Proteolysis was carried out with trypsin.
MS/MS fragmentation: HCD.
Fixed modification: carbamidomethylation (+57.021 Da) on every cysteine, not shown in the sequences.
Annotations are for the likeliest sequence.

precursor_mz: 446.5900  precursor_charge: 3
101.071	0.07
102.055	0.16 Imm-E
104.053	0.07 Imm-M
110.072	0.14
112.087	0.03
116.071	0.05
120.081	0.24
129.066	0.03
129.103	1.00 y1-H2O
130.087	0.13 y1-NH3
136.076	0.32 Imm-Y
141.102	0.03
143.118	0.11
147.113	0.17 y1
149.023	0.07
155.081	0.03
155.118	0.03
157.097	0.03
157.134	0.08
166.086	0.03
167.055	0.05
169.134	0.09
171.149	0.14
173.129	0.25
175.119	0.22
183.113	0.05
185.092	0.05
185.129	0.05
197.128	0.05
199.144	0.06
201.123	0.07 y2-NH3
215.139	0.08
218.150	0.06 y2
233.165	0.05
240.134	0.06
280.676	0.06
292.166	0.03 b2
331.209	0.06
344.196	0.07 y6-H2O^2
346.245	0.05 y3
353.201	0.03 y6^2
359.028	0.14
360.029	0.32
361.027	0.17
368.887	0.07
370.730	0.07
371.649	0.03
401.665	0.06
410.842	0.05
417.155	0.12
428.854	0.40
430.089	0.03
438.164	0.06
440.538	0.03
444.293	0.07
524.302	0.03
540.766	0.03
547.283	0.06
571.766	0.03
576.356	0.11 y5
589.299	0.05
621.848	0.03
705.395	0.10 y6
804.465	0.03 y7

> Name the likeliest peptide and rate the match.
YKELVEMVKAK - 99%

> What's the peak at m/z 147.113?
The peak at m/z 147.113 is y1: the last residue (K), charge 1+.

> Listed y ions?
y1, y2, y3, y5, y6 and y7.

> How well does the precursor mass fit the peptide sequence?
Against the calculated m/z of 446.5881, the error is +4.3 ppm.

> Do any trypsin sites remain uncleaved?
2 left uncut: after K2 and K9.